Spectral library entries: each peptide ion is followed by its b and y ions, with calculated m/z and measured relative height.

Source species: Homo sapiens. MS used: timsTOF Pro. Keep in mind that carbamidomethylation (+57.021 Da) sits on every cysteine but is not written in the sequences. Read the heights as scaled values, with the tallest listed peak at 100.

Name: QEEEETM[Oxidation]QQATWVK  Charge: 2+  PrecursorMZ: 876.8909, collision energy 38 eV
[246.181, 66] [y2+]
[258.108, 56] [b2+]
[387.151, 34] [b3+]
[432.261, 63] [y3+]
[516.194, 67] [b4+]
[533.308, 54] [y4+]
[604.345, 82] [y5+]
[645.236, 100] [b5+]
[732.404, 72] [y6+]
[860.462, 76] [y7+]
[893.319, 49] [b7+]
[1007.498, 34] [y8+]
[1108.546, 57] [y9+]
[1220.474, 39] [b10+]
[1237.588, 42] [y10+]
[1495.673, 59] [y12+]

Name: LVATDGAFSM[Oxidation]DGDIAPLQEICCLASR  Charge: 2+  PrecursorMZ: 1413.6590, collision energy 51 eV
[262.151, 12] [y2+]
[333.188, 100] [y3+]
[446.272, 38] [y4+]
[606.303, 74] [y5+]
[628.330, 30] [b7+]
[766.333, 79] [y6+]
[775.398, 54] [b8+]
[879.418, 47] [y7+]
[1124.493, 33] [b11+]
[1136.519, 50] [y9+]
[1181.514, 43] [b12+]
[1296.541, 41] [b13+]
[1346.656, 23] [y11+]
[1480.662, 47] [b15+]

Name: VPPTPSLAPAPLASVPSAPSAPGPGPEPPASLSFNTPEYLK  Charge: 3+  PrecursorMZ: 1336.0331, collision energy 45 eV
[260.197, 77] [y2+]
[750.403, 37] [y6+]
[782.406, 49] [y14++]
[864.446, 53] [y7+]
[931.525, 68] [b10+]
[1049.528, 100] [y20++]
[1085.047, 75] [y21++]
[1177.089, 55] [y23++]
[1304.650, 28] [y26++]

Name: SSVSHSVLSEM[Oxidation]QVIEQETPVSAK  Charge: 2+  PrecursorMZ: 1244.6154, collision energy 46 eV
[501.303, 100] [y5+]
[602.351, 90] [y6+]
[684.331, 62] [b7+]
[731.393, 46] [y7+]
[797.415, 62] [b8+]
[859.452, 90] [y8+]
[884.447, 46] [b9+]
[988.495, 50] [y9+]
[1387.652, 29] [b13+]
[1691.816, 79] [y15+]

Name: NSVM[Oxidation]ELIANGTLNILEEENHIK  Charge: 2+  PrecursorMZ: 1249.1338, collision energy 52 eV
[260.197, 71] [y2+]
[301.151, 56] [b3+]
[448.186, 100] [b4+]
[511.299, 60] [y4+]
[577.229, 45] [b5+]
[690.313, 50] [b6+]
[769.384, 53] [y6+]
[803.397, 53] [b7+]
[874.434, 84] [b8+]
[898.427, 49] [y7+]
[988.477, 64] [b9+]
[1011.511, 13] [y8+]
[1045.498, 24] [b10+]
[1351.722, 49] [y11+]